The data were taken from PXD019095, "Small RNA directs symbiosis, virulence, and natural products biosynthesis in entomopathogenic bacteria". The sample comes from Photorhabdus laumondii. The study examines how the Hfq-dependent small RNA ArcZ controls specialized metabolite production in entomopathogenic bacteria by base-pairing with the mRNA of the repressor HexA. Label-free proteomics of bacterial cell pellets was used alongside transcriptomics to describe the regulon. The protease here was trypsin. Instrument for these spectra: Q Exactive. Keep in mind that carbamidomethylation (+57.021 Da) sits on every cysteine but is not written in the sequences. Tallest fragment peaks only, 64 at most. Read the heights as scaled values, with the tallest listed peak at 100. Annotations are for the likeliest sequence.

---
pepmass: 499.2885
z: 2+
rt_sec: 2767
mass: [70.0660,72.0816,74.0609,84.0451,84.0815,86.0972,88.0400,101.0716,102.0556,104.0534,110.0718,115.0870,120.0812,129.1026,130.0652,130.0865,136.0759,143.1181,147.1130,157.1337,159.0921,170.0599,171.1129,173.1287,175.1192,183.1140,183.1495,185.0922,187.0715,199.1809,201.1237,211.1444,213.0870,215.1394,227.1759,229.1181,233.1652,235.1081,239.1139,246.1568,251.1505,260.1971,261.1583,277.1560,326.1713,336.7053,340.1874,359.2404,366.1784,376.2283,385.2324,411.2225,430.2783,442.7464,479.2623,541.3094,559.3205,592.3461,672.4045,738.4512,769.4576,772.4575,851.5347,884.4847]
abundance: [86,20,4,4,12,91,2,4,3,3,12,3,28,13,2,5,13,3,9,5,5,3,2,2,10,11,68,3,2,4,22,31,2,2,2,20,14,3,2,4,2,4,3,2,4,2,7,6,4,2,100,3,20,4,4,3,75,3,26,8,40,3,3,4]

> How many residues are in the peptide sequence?
Residue count: 9.

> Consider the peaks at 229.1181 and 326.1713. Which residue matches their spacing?
The gap amounts to 97.0532; the matching residue is proline (P) at residue mass 97.0528.

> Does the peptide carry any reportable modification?
No.

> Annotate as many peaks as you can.
175.12 y1 +R | 246.16 y2 +A | 359.24 y3 +L | 430.28 y4 +A | 559.32 y5 +E | 672.40 y6 +I | 336.71 y6^2+ | 769.46 y7 +P | 385.23 y7^2+ | 884.48 y8 +D | 442.75 y8^2+ | 229.12 b2 +LD | 326.17 b3 +P | 541.31 y5-18 | 376.23 y7-18^2+ | 201.12 a2 | 183.15 internal PI-28 | 185.09 internal DP-28 | 211.14 internal PI | 213.09 internal DP | 340.19 internal PIE | 411.22 internal PIEA | 70.07 P immonium | 84.05 E-18 immonium | 86.10 L/I immonium | 88.04 D immonium | 102.06 E immonium

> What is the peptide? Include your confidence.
{"LDPIEALAR": "very strong, 99%"}

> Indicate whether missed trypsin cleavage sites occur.
No site was missed.

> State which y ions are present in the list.
y1, y2, y3, y4, y5, y6, y7 and y8.

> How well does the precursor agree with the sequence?
Expected m/z 499.2875; deviation +2.1 ppm.

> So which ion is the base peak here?
Peak at m/z 385.2324, assigned y7^2+: the last 7 residues (PIEALAR), charge 2+.